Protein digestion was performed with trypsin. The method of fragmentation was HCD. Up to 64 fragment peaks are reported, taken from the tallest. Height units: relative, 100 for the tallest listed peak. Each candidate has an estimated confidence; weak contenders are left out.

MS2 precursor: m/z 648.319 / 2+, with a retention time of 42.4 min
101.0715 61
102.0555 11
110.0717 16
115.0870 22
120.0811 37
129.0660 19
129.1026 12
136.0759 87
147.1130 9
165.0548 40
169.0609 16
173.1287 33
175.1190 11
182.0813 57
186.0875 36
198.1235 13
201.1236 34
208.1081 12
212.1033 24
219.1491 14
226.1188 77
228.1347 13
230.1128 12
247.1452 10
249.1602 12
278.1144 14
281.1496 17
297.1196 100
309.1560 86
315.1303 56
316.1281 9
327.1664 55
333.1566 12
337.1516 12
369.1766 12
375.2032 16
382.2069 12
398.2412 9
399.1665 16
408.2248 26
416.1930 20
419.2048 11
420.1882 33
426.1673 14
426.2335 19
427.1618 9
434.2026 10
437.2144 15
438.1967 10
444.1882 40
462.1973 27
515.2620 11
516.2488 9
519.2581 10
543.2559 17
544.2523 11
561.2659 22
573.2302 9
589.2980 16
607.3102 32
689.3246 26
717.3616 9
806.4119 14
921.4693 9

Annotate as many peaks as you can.
182.0813 -> y1 +Y, 281.1496 -> y2 +V, 607.3102 -> y5 +PQT, 315.1303 -> b3 +EGQ, 462.1973 -> b4 +F, 561.2659 -> b5 +V, 689.3246 -> b6 +Q, 589.2980 -> y5-H2O, 717.3616 -> y6-H2O, 169.0609 -> b2-H2O, 297.1196 -> b3-H2O, 444.1882 -> b4-H2O, 543.2559 -> b5-H2O, 102.0555 -> a1, 434.2026 -> a4, 309.1560 -> int(PQT-H2O), 327.1664 -> int(PQT), 333.1566 -> int(GQF), 375.2032 -> int(QFV), 426.2335 -> int(PQTV), 101.0715 -> imm Q, 120.0811 -> imm F, 136.0759 -> imm Y

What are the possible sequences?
{"EGQFVQPQTVY": "confident, 99%"}

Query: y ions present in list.
y1, y2 and y5.

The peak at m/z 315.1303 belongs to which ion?
m/z 315.1303 is labelled b3, which refers to the first 3 residues (EGQ), charge 1+.

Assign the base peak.
At m/z 297.1196 the ion is b3-H2O, which denotes the first 3 residues (EGQ), charge 1+ after loss of water.